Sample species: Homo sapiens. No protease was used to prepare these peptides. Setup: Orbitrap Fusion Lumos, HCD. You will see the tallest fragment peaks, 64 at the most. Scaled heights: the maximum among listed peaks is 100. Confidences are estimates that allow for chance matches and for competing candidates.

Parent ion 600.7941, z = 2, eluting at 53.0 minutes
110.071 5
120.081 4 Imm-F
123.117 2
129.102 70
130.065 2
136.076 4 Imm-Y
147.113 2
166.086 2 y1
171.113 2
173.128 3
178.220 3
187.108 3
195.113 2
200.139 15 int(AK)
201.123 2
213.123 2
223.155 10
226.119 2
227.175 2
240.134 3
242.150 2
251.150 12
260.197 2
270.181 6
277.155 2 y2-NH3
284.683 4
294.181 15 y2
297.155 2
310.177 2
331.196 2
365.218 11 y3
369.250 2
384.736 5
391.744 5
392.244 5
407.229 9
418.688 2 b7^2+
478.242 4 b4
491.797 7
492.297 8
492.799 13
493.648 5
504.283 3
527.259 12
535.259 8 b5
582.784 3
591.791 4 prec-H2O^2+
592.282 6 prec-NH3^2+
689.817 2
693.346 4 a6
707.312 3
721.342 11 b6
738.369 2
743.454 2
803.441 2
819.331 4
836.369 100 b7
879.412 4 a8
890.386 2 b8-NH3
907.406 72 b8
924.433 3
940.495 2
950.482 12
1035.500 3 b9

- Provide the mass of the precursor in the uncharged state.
  A neutral mass of 1199.574 Da follows from (m/z − 1.00728) × 2.

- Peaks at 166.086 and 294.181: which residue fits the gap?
  Peak-to-peak difference 128.095; matches lysine (K), residue mass 128.095.

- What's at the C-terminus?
  F (phenylalanine).

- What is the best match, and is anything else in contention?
  RYSAGWDAKF (prob. 99%)

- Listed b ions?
  b4, b5, b6, b7, b8 and b9.

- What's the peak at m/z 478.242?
  The peak at m/z 478.242 is assigned to b4, which represents the first 4 residues (RYSA), charge 1+.

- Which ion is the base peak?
  mz=836.369; ion=b7; description=the first 7 residues (RYSAGWD), charge 1+

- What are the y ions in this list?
  y1, y2 and y3.